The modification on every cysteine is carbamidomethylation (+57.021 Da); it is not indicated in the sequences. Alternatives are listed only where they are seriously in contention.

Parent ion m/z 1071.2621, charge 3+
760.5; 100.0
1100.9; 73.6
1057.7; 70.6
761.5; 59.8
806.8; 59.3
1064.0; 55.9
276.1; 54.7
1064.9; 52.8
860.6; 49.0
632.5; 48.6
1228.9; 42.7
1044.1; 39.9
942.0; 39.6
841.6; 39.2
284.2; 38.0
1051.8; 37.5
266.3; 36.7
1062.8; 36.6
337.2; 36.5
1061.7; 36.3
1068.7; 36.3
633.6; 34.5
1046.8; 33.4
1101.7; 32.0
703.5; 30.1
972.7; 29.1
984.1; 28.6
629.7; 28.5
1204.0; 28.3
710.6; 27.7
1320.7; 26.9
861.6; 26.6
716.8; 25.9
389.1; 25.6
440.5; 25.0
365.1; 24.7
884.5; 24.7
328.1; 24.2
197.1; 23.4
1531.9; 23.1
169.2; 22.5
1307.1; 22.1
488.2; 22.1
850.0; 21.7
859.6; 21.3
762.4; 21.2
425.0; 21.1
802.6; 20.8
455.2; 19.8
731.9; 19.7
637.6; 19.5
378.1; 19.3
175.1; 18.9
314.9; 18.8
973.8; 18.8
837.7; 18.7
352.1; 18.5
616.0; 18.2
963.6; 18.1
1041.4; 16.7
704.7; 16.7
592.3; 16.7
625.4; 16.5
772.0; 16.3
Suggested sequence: TLIGEGAFIGSNSALVAPVSVGAGALVGAGSVITR [0.90]
Calculated mass: 3210.7612 Da; Mass error: +1.0 ppm; Explained intensity: 37%; Backbone bonds with an ion: 15 of 34; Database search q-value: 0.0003; Source protein: Bifunctional protein GlmU (glmU, A0AAX3WD48); Position in protein: 387-421; Species: Methylorubrum extorquens; Observed mass: 3210.764 Da; Stretches of unproven order: T1-I3, G4-S11, N12-V16, A17-P18, V19-V21, G22-A23, G24-A25, G30-S31
Marked peaks: 760.5 [y8] | 1100.9 [y12] | 761.5 [y8 iso1] | 276.1 [y2] | 632.5 [y6] | 1228.9 [y14] | 841.6 [y19++] | 1046.8 [b11] | 1101.7 [y12 iso1] | 703.5 [y7] | 972.7 [y10] | 389.1 [y3] | 884.5 [b9-H2O] | 328.1 [b3] | 197.1 [b2-H2O] | 488.2 [y4] | 850.0 [b18++] | 859.6 [y9] | 175.1 [y1] | 973.8 [y10 iso1] | 704.7 [y7 iso1]

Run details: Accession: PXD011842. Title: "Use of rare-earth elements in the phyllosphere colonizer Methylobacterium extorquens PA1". In terms of species, the sample is from Methylorubrum extorquens PA1. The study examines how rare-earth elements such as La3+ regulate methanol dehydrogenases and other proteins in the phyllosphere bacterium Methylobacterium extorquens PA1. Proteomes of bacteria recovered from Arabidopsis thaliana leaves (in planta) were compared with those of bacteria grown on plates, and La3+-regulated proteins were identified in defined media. Experimental condition: strain: PA1; material: bacterial cells. The digest was prepared with trypsin. Spectra from Orbitrap Fusion, fragmentation method HCD. MS2 resolution: low (0.5 m/z tolerance).